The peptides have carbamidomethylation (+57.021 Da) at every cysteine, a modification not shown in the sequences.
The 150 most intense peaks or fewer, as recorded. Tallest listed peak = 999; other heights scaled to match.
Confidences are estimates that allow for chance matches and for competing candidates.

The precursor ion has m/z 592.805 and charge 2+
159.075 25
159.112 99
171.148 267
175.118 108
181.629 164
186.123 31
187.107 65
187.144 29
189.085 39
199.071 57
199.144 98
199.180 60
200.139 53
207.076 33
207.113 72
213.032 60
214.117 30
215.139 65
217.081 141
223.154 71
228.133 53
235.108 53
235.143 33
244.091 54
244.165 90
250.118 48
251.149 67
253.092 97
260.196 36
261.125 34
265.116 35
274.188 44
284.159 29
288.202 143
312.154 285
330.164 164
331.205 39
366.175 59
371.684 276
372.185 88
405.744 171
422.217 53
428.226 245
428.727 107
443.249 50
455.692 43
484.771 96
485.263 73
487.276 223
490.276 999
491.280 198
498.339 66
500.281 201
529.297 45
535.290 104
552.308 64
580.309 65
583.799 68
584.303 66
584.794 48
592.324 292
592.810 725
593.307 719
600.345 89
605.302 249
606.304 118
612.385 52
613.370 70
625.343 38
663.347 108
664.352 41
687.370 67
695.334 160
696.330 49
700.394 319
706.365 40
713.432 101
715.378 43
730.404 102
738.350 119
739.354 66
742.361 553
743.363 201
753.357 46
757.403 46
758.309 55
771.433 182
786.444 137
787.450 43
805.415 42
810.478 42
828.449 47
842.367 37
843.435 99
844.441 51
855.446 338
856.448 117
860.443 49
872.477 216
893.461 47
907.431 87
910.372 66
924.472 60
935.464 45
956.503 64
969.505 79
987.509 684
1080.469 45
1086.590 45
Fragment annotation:
490.276: y4
742.361: y6
855.446: y7
312.154: b3-H2O
371.684: y6^2
605.302: y5
428.226: y7^2
743.363: y6 13C
491.280: y4 13C
330.164: b3
695.334: b6
217.081: b2
606.304: y5 13C
856.448: y7 13C
175.118: y1
428.727: y7^2 13C
535.290: y9^2
484.771: y8^2
372.185: y6^2 13C
583.799: precursor-H2O^2
584.303: precursor-H2O^2 13C
580.309: b5
366.175: LHD internal
199.071: b2-H2O
443.249: b4
189.085: a2
Proposed peptides:
  DTILHDPAFR	99%
Mods: none
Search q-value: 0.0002
Protein match: Carboxypeptidase S (CPS1, P27614)
Location: 78-87
Species: Saccharomyces cerevisiae
Observed mass: 1183.595 Da
Termini: one end was not made by the enzyme

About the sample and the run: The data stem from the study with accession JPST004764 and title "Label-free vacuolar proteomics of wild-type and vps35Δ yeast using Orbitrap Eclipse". Source organism: Saccharomyces cerevisiae. Peptides were generated by digestion with trypsin. Fragmentation by HCD; spectra measured on Orbitrap Eclipse.